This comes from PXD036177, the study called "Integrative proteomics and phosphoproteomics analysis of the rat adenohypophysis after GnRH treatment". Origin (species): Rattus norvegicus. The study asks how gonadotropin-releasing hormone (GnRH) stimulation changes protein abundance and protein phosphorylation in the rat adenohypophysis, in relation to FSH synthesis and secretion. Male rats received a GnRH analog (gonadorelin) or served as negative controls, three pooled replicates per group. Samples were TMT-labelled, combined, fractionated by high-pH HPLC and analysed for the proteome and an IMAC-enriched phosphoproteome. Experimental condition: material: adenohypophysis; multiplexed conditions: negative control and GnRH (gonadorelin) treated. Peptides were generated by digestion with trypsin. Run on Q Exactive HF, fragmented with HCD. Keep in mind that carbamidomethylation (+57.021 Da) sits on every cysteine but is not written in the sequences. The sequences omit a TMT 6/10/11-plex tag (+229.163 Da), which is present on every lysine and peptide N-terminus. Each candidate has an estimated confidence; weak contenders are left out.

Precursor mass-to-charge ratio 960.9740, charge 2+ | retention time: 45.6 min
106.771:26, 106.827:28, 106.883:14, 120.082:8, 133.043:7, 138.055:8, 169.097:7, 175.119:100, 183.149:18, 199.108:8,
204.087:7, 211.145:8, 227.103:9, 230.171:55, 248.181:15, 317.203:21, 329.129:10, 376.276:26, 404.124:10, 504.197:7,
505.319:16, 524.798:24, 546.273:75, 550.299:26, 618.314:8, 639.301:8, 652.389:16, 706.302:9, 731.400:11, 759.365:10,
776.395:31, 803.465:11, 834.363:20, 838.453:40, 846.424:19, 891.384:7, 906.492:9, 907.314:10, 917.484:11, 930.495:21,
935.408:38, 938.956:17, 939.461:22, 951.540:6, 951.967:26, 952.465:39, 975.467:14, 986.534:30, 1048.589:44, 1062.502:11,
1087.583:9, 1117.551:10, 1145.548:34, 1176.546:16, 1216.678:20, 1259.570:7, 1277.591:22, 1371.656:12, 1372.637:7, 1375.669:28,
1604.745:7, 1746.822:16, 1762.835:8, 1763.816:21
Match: SGGDCQTPLPELFDR (very high, 99%)
Theoretical neutral mass: 1919.9250 Da; Share of listed intensity explained: 54%; Backbone bonds with an ion: 8 of 14; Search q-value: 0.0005; Organism: Rattus norvegicus; Neutral mass: 1919.933 Da; Peptide ends: one end was not made by the enzyme; Order not shown by the fragments: G2-D4, P8-L9, P10-E11, L12-D14
Peak assignments:
106.771:26 = unknown, 106.827:28 = unknown, 106.883:14 = unknown, 120.082:8 = immonium F, 133.043:7 = immonium C(cam), 138.055:8 = unknown, 169.097:7 = unknown, 175.119:100 = y1, 183.149:18 = internal-PL-CO, 199.108:8 = internal-TP,
204.087:7 = unknown, 211.145:8 = internal-PL, 227.103:9 = internal-PE, 230.171:55 = cleaved tag, 248.181:15 = unknown, 317.203:21 = b1, 329.129:10 = unknown, 376.276:26 = unknown, 404.124:10 = internal-DCQ, 504.197:7 = unknown,
505.319:16 = unknown, 524.798:24 = unknown, 546.273:75 = b4, 550.299:26 = y4, 618.314:8 = unknown, 639.301:8 = unknown, 652.389:16 = unknown, 706.302:9 = b5, 731.400:11 = unknown, 759.365:10 = y6-NH3,
776.395:31 = y6, 803.465:11 = unknown, 834.363:20 = b6, 838.453:40 = unknown, 846.424:19 = unknown, 891.384:7 = unknown, 906.492:9 = unknown, 907.314:10 = unknown, 917.484:11 = unknown, 930.495:21 = unknown,
935.408:38 = b7, 938.956:17 = unknown, 939.461:22 = unknown, 951.540:6 = unknown, 951.967:26 = p-H2O²⁺, 952.465:39 = p-NH3²⁺, 975.467:14 = unknown, 986.534:30 = y8, 1048.589:44 = unknown, 1062.502:11 = unknown,
1087.583:9 = y9, 1117.551:10 = a9, 1145.548:34 = b9, 1176.546:16 = unknown, 1216.678:20 = unknown, 1259.570:7 = unknown, 1277.591:22 = unknown, 1371.656:12 = b11, 1372.637:7 = unknown, 1375.669:28 = y11,
1604.745:7 = y14, 1746.822:16 = b14, 1762.835:8 = unknown, 1763.816:21 = unknown